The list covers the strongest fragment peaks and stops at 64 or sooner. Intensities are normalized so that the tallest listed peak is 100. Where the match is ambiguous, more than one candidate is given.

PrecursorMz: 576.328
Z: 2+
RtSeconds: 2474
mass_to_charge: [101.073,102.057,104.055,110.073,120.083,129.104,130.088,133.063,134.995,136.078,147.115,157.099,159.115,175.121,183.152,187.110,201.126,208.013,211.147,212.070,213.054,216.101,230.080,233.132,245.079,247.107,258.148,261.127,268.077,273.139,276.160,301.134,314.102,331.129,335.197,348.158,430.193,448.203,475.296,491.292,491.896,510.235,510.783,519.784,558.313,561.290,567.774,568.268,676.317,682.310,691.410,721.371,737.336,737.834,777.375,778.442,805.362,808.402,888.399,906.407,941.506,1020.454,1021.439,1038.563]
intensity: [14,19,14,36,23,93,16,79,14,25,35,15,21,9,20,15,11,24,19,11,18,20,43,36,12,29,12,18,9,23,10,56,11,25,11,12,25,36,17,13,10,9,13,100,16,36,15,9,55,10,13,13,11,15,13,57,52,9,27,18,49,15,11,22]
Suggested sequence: IPYSSLGVSTK
Match confidence: 99%
Other possibilities: -
Chemical formula: C52H86N12O17; Calculated mass: 1150.6234 Da; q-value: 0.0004; Taxon: Carnobacterium maltaromaticum; Measured neutral mass: 1150.641 Da
Peak assignments:
147.115,y1
335.197,y3
491.292,y5
691.410,y7
778.442,y8
941.506,y9
1038.563,y10
519.784,y10(2+)
211.147,b2
129.104,y1-H2O
130.088,y1-NH3
510.783,y10-H2O(2+)
183.152,a2
258.148,int(SLG)
136.078,Y immonium
Likely interfering peptide: HYFLDETNN (2+), giving y1 133.063, y2 247.107, b2 301.134, y3 348.158, b3 448.203, b4 561.290, b5 676.317, b6 805.362, b7 906.407, b8 1020.454

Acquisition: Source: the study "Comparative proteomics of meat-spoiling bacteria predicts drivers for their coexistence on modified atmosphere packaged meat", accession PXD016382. Experimental condition: material: bacterial cells; medium: meat simulation medium; time: exponential growth phase. Cleavage enzyme: trypsin. The instrument was Q Exactive HF-X, and the fragmentation method was HCD.